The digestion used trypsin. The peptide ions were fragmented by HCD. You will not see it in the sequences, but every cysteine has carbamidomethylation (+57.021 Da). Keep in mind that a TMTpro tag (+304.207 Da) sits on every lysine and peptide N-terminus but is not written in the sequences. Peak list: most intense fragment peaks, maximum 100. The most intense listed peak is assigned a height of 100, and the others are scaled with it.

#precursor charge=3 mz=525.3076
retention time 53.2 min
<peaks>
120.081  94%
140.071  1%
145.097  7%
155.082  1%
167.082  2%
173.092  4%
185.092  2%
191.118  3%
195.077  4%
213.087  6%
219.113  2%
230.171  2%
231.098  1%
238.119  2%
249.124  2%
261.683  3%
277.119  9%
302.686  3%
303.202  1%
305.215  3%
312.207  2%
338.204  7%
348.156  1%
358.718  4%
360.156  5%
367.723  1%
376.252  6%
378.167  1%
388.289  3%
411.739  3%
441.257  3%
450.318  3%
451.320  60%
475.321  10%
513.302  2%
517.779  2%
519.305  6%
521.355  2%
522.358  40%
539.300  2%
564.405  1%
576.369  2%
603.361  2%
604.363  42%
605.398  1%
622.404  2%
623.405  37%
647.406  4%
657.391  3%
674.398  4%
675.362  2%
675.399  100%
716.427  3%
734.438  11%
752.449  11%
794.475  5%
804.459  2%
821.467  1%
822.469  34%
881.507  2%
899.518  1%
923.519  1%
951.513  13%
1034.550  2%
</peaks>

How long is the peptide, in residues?
Residue count: 9.

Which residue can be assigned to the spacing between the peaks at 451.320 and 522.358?
The peaks are 71.038 apart, matching alanine (A) with residue mass 71.037.

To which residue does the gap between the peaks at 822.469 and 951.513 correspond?
Observed 129.044, residue mass 129.043, matched to glutamate (E).

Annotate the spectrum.
120.08 → Imm-F
145.10 → internal TA-CO
155.08 → internal TA-H2O
173.09 → internal TA
191.12 → internal AF-CO
213.09 → internal ET-H2O
219.11 → internal AF
231.10 → internal ET
249.12 → internal FE-CO
261.68 → y2++
277.12 → internal FE
303.20 → y3-H2O++
305.22 → whole tag
312.21 → y3++
348.16 → internal EAF
360.16 → internal FET-H2O
367.72 → y4-H2O++
376.25 → b1
378.17 → internal FET
441.26 → y5-H2O++
451.32 → y1
475.32 → b2
519.31 → precursor-H2O+++
522.36 → y2
576.37 → a3
604.36 → b3
605.40 → y3-H2O
623.41 → y3
647.41 → a4
657.39 → b4-H2O
675.40 → b4
734.44 → y4-H2O
752.45 → y4
794.48 → a5
804.46 → b5-H2O
822.47 → b5
881.51 → y5-H2O
899.52 → y5
923.52 → a6
951.51 → b6
1034.55 → b7-H2O

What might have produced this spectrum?
AVEAFETAK - 0.99

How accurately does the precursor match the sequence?
Referenced to the computed m/z of 525.3076, the error is +0.1 ppm.

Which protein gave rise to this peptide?
Sorbitol dehydrogenase (Sord, Q64442), residues 331 to 339.